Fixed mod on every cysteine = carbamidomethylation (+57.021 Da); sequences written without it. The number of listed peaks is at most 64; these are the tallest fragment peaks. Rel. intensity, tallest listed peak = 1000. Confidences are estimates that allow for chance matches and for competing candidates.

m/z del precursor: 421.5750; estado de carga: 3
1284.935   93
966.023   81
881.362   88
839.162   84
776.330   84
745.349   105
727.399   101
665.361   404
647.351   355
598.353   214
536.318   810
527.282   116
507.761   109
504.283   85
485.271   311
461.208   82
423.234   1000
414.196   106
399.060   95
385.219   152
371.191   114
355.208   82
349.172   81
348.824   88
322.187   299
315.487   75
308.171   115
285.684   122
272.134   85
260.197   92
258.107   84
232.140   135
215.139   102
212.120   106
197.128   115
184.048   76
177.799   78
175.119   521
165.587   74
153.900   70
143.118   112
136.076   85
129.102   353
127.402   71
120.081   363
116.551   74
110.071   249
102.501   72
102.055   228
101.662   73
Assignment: VKEAGIEITFR
Assignment confidence: firm, 98%
Modifications: none
Elemental formula: C57H95N15O17
Monoisotopic mass: 1261.7030 Da
Precursor mass error: +0.1 ppm
Cleavages seen: 6 of 10
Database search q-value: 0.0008
Neutral mass: 1261.703 Da
Residues the ladder does not order: V1-G5
What each peak is:
1284.935   93 (n/a)
966.023   81 (n/a)
881.362   88 (n/a)
839.162   84 (n/a)
776.330   84 (n/a)
745.349   105 (n/a)
727.399   101 (b7)
665.361   404 (y5)
647.351   355 (y5-H2O)
598.353   214 (b6)
536.318   810 (y4)
527.282   116 (n/a)
507.761   109 (n/a)
504.283   85 (n/a)
485.271   311 (b5)
461.208   82 (n/a)
423.234   1000 (y3)
414.196   106 (n/a)
399.060   95 (n/a)
385.219   152 (n/a)
371.191   114 (internal-EAGI)
355.208   82 (n/a)
349.172   81 (n/a)
348.824   88 (n/a)
322.187   299 (y2)
315.487   75 (n/a)
308.171   115 (n/a)
285.684   122 (n/a)
272.134   85 (n/a)
260.197   92 (n/a)
258.107   84 (internal-EAG)
232.140   135 (n/a)
215.139   102 (internal-IT)
212.120   106 (y3^2)
197.128   115 (internal-IT-H2O)
184.048   76 (n/a)
177.799   78 (n/a)
175.119   521 (y1)
165.587   74 (n/a)
153.900   70 (n/a)
143.118   112 (n/a)
136.076   85 (n/a)
129.102   353 (n/a)
127.402   71 (n/a)
120.081   363 (F immonium)
116.551   74 (n/a)
110.071   249 (n/a)
102.501   72 (n/a)
102.055   228 (E immonium)
101.662   73 (n/a)

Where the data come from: The sample originates from Sus scrofa domesticus. Native AMPA receptor complexes were purified from pig cerebellar synaptosomes with a GluA4-selective nanobody and analysed by label-free semi-quantitative proteomics to define core subunit and auxiliary subunit (TARP) composition. Triplicate purifications compared digitonin solubilisation, solubilisation with LMNG, and digitonin solubilisation after immunodepletion of GluA2. The proteins underwent trypsin digestion. Setup: Q Exactive Plus, HCD.